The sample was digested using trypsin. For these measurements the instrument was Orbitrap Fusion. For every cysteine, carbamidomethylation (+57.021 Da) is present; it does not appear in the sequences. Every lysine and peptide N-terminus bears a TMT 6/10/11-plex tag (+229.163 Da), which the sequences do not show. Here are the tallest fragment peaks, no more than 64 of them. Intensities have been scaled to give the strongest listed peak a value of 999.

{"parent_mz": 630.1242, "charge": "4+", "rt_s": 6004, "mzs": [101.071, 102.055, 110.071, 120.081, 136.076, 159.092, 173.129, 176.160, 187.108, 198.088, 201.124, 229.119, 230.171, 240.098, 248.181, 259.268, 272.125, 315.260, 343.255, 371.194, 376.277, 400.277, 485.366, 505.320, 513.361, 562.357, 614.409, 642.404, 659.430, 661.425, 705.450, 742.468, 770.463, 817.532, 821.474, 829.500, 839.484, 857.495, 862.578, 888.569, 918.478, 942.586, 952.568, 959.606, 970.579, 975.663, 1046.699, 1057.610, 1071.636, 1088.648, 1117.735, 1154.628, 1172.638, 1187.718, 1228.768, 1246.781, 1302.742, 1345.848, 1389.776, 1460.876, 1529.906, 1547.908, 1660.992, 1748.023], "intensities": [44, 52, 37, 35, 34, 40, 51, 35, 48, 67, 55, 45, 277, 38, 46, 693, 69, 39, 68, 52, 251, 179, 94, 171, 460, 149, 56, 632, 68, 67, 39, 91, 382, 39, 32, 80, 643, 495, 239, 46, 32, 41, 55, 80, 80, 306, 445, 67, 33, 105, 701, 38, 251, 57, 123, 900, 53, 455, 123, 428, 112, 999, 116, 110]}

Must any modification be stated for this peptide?
No.

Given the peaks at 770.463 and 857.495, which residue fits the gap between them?
The gap is 87.032, which matches serine (S), residue mass 87.032.

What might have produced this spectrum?
IGIEQSLSDVEAALKEK - 99%

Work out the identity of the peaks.
101.071 → imm. Q
102.055 → imm. E
173.129 → internal-SL-CO
201.124 → internal-SL
229.119 → internal-VE
230.171 → whole tag
272.125 → internal-EAA
315.260 → a1
343.255 → b1
371.194 → internal-IEQ
376.277 → y1
400.277 → b2
485.366 → a3
505.320 → y2
513.361 → b3
614.409 → a4
642.404 → b4
742.468 → a5
770.463 → b5
829.500 → a6
839.484 → b6-H2O
857.495 → b6
862.578 → y3
942.586 → a7
952.568 → b7-H2O
970.579 → b7
975.663 → y4
1046.699 → y5
1057.610 → b8
1117.735 → y6
1154.628 → b9-H2O
1172.638 → b9
1228.768 → y7-H2O
1246.781 → y7
1345.848 → y8
1460.876 → y9
1529.906 → y10-H2O
1547.908 → y10
1660.992 → y11
1748.023 → y12

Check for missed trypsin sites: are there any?
Cleavage did not occur after K15; the total is 1.

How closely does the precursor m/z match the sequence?
The error is +0.3 ppm, given a calculated m/z of 630.1240.

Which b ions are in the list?
b1, b2, b3, b4, b5, b6, b7, b8 and b9.